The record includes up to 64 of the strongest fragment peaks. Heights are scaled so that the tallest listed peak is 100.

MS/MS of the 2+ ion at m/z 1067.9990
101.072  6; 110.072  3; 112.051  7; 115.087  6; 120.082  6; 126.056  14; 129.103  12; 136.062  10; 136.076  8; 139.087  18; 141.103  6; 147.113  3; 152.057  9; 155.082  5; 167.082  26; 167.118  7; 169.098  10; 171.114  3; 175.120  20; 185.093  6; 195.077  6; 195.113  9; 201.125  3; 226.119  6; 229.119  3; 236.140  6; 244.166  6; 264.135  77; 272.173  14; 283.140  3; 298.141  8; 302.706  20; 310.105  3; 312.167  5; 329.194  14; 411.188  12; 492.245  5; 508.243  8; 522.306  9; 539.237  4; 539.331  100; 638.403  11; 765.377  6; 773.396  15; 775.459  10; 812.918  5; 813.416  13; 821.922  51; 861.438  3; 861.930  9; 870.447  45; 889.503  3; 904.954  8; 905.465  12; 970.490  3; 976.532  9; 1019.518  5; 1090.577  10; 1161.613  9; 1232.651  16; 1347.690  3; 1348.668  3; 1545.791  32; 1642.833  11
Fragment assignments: 175.12 -> y1, 272.17 -> y2, 329.19 -> y3, 539.33 -> y5, 638.40 -> y6, 775.46 -> y7, 889.50 -> y8, 976.53 -> y9, 1090.58 -> y10, 1161.61 -> y11, 1232.65 -> y12, 1347.69 -> y13, 1545.79 -> y15, 773.40 -> y15^2+, 1642.83 -> y16, 821.92 -> y16^2+, 870.45 -> y17^2+, 229.12 -> b2, 312.17 -> y3-NH3, 522.31 -> y5-NH3, 812.92 -> y16-H2O^2+, 813.42 -> y16-NH3^2+, 861.44 -> y17-H2O^2+, 861.93 -> y17-NH3^2+, 904.95 -> y18-H3PO4^2+, 298.14 -> b3-H3PO4, 492.25 -> b5-H3PO4, 201.13 -> a2, 155.08 -> int. GP, 167.12 -> int. PP-CO, 171.11 -> int. LG, 195.11 -> int. PP, 411.19 -> int. PPTD, 508.24 -> int. PPPTD, 110.07 -> Imm-H
Candidates:
  LDS(+79.97)PPPTDAANSNHVPLGPR | almost certain
Molecular formula: C88H140N27O33P
Precursor error: -0.5 ppm
Intensity explained: 62%
Bonds covered: 16 of 19
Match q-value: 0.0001
Protein match: PWI domain-containing protein (NCU06959, Q7SAJ0)
Protein positions: 382-401
Precursor neutral mass: 2133.983 Da

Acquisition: In terms of species, the sample is from Neurospora crassa. The sample: strain: FGSC 2489; genotype: wild type; medium: Vogel's salts, pre-grown on 2% sucrose; treatment: D-glucose; dose: 2 mM; time: 2 minute; extract: IMAC phosphopeptide enrichment. Proteins were subjected to digestion with trypsin. The peptides were measured on Q Exactive.